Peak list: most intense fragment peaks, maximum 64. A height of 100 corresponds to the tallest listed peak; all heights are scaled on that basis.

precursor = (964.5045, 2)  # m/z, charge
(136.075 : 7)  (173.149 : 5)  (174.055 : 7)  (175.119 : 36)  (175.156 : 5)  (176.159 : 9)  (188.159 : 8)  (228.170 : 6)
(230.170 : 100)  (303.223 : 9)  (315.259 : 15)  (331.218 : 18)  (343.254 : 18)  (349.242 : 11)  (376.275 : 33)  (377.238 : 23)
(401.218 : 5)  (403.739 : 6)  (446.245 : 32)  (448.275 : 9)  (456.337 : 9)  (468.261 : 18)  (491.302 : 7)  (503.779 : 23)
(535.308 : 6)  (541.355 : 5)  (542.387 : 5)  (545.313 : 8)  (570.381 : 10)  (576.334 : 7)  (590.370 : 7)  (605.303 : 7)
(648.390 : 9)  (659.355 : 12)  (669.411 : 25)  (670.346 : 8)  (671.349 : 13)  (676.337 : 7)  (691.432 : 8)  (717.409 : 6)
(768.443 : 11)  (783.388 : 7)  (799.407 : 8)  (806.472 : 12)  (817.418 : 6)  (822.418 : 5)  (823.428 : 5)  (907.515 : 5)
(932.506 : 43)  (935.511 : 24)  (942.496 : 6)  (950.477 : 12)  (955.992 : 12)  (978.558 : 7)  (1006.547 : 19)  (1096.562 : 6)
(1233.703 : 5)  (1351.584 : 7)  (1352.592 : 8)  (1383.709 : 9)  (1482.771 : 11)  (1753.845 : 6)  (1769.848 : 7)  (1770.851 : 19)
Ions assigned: tag ion = 230.170, precursor-CH4SO 2+ = 932.506, y1 = 376.275, b1 = 343.254, a1 = 315.259, precursor-NH3 2+ = 955.992, b5-CH4SO = 768.443, b3 = 570.381, b2 = 456.337, y3 = 590.370, y2 = 491.302, y7 = 1096.562, b4 = 717.409, a3 = 542.387
Proposed peptide: (tmt)-ILNM(ox)DFETEVDK(tmt)
Confidence in the match: 99%
Modified residues: a TMT 6/10/11-plex tag on the N-terminus, oxidation on M4 and a TMT 6/10/11-plex tag on K12 | Molecular formula: C79[13C]8H140N16[15N]2O28S | Share of listed intensity explained: 34% | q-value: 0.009 | Measured neutral mass: 1926.994 Da | Stretches of unproven order: F6-E9

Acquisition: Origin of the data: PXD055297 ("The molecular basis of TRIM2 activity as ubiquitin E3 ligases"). Organisms in this study: Homo sapiens and Mus musculus. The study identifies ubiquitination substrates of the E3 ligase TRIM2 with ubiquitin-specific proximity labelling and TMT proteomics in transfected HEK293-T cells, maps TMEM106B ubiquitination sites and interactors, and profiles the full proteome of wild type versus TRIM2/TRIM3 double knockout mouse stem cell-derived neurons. Recorded for this sample: method: TMT isobaric labelling, high pH reversed-phase fractionation, nanoLC-MS/MS DDA; fraction: fraction 11. Proteolysis: trypsin. Acquired with HCD fragmentation.